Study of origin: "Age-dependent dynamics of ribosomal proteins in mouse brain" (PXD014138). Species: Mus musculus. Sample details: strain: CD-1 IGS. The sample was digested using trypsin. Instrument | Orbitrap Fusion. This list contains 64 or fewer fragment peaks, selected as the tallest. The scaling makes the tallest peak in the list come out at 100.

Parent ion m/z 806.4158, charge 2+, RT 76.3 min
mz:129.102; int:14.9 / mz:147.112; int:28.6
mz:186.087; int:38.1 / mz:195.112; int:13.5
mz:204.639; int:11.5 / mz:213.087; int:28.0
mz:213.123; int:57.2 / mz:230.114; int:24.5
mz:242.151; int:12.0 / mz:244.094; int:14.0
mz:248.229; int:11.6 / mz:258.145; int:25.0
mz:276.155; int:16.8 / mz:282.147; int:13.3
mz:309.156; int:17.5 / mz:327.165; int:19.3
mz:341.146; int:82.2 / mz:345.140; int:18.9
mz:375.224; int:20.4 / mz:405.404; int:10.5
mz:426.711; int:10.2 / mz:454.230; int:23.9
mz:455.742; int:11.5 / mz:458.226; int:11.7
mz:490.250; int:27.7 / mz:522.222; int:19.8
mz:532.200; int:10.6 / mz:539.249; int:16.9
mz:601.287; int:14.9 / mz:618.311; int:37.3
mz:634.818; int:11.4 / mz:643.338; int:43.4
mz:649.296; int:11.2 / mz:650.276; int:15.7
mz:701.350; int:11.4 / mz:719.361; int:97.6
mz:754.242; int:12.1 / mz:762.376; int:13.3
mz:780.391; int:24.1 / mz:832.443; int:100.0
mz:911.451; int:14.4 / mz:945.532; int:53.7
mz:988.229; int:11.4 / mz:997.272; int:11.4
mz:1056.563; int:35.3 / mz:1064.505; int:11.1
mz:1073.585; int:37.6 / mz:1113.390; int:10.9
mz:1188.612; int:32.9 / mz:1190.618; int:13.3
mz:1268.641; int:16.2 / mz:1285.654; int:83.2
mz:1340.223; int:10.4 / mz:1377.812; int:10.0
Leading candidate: (+27.99)-IANPDQLLTQDVEK, probability 0.45 / anything else, probability 0.55
Measured neutral mass: 1610.817 Da
Labelled peaks:
147.112	y1
276.155	y2
375.224	y3
490.250	y4
618.311	y5
719.361	y6
832.443	y7
945.532	y8
1073.585	y9
1188.612	y10
1285.654	y11
643.338	y11^2
213.123	b2
327.165	b3
539.249	b5
780.391	b7
129.102	y1-18
258.145	y2-18
601.287	y5-17
701.350	y6-18
1056.563	y9-17
1268.641	y11-17
634.818	y11-17^2
195.112	b2-18
309.156	b3-18
522.222	b5-17
649.296	b6-18
650.276	b6-17
762.376	b7-18
186.087	internal-AN
213.087	internal-PD
230.114	internal-TQ
242.151	internal-QL
244.094	internal-DQ
341.146	internal-PDQ
345.140	internal-TQD
454.230	internal-PDQL
458.226	internal-LTQD